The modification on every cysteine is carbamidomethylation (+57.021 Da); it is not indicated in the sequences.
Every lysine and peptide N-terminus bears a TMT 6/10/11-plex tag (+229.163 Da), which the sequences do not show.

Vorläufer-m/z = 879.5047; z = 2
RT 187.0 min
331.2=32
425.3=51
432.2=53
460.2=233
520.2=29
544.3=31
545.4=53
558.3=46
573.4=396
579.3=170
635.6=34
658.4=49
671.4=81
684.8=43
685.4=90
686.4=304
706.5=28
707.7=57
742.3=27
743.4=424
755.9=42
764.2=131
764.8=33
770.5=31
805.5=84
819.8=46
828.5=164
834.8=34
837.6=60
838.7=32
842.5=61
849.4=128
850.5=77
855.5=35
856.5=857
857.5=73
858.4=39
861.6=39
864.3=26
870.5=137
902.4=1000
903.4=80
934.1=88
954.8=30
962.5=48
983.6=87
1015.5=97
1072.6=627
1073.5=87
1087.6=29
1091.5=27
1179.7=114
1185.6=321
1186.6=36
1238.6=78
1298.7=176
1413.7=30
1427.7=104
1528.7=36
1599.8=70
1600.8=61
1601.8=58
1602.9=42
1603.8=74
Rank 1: TELIGLPPEFSIGR, 0.99
Mods: only the fixed ones | Elemental formula: C78[13C]4H133N18[15N]O23 | Mass error: +1.3 ppm | Bond coverage: 9 of 13 | Order not shown by the fragments: P8-E9, F10-S11, I12-R14
Fragment annotation: b1 331.2, b2 460.2, a3 545.4, b3 573.4, y5 579.3, a4 658.4, b4 686.4, b5 743.4, y7 805.5, a6 828.5, b6 856.5, b6 isotope 857.5, precursor-H2O^2+ 870.5, y8 902.4, y8 isotope 903.4, y9 1015.5, y10 1072.6, y10 isotope 1073.5, b9 1179.7, y11 1185.6, y11 isotope 1186.6, y12 1298.7, b11 1413.7, y13 1427.7

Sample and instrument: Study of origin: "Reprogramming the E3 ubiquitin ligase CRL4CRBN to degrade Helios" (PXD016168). Species sampled: Homo sapiens. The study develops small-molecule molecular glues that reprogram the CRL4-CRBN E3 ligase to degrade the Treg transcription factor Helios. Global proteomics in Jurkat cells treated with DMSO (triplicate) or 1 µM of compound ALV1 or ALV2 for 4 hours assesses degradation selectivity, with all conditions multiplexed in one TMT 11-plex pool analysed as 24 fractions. The proteins had been digested by trypsin. Recorded with CID fragmentation (instrument: Orbitrap Fusion Lumos). Fragments were measured at unit resolution, so match them within 0.5 m/z.